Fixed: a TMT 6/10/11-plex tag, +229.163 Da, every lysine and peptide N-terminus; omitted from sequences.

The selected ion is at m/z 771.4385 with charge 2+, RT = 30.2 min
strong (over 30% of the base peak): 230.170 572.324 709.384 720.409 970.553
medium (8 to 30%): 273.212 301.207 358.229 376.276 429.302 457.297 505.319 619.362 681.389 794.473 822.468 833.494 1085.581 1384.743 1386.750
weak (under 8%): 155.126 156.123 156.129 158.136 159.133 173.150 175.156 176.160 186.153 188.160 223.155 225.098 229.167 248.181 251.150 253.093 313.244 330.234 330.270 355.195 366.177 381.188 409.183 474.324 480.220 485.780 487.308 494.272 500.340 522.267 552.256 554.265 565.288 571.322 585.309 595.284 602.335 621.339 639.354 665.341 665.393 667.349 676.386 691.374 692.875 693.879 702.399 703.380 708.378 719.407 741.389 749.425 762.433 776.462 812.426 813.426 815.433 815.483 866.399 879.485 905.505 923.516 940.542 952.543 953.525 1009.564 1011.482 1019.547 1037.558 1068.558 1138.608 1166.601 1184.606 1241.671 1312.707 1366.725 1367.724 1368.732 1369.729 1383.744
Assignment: AGVDHITNEK (very strong, 99%)
Modified residues: only the fixed ones | Chemical formula: C61[13C]8H114N16[15N]2O21 | Calculated mass: 1540.8615 Da | Precursor error: +0.6 ppm | Explained intensity: 79% | Backbone bonds with an ion: 9 of 9 | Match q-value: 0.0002 | Observed mass: 1540.862 Da | Stretches of unproven order: none
Peak assignments:
internal HI-CO: 223.155
internal DH-CO: 225.098
whole tag: 230.170
internal HI: 251.150
internal DH: 253.093
a1: 273.212
b1: 301.207
a2: 330.234
b5++: 355.195
b2: 358.229
internal DHI: 366.177
y1: 376.276
internal GVDH: 409.183
a3: 429.302
b3: 457.297
y6++: 485.780
y2-H2O: 487.308
y2: 505.319
b4: 572.324
y3-NH3: 602.335
y3: 619.362
y9++: 621.339
a5: 681.389
b5-H2O: 691.374
y4-H2O: 702.399
y4-NH3: 703.380
b5: 709.384
y4: 720.409
prec-H2O++: 762.433
a6: 794.473
y5-H2O: 815.483
b6: 822.468
y5: 833.494
b7-H2O: 905.505
b7: 923.516
y6-H2O: 952.543
y6-NH3: 953.525
y6: 970.553
a8: 1009.564
b8-H2O: 1019.547
b8: 1037.558
y7-NH3: 1068.558
y7: 1085.581
a9: 1138.608
b9: 1166.601
y9: 1241.671

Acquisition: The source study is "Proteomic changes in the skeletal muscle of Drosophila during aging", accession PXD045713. Taxon: Drosophila melanogaster. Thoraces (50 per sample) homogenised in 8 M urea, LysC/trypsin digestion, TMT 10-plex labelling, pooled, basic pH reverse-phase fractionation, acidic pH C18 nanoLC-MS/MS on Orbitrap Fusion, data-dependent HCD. Experimental condition: run type: fraction series; strain: w1118; material: thorax (skeletal muscle), male; mixed conditions: age 1 week and 8 weeks; fraction: 11. Cleavage enzyme: trypsin. Spectra from Orbitrap Fusion, fragmentation method HCD.